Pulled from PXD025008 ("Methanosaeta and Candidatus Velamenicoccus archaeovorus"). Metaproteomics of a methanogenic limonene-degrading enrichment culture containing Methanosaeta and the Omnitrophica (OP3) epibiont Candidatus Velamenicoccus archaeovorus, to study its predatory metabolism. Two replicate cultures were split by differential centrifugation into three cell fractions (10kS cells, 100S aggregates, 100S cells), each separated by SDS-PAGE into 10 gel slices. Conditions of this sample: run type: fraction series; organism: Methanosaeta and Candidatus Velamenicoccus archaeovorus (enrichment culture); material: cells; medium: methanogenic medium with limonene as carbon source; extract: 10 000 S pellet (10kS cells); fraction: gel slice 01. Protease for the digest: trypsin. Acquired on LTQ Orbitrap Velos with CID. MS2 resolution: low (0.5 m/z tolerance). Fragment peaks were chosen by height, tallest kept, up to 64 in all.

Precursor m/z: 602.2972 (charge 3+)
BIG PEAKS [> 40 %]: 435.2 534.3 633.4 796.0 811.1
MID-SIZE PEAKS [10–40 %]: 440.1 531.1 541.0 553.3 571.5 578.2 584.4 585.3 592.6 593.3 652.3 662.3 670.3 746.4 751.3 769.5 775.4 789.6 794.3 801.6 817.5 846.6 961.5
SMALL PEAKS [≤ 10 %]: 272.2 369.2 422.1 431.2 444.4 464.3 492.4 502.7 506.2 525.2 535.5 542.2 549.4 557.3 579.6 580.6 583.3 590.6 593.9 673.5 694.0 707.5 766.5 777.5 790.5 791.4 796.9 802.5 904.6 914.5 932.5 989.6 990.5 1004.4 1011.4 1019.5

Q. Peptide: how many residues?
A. A total of 16 residues.

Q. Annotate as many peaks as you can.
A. 431.2 y4; 502.7 y9++; 506.2 b9++; 541.0 b10-H2O++ or y14+++; 578.2 y5; 652.3 b6-H2O; 670.3 b6; 694.0 y12++; 707.5 y6; 775.4 y13++; 794.3 y7; 811.1 y14++; 846.6 y15++; 1004.4 y9; 1011.4 b9

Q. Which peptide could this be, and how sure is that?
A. LAAYNHMPLSEFNAAR
Match probability: 0.99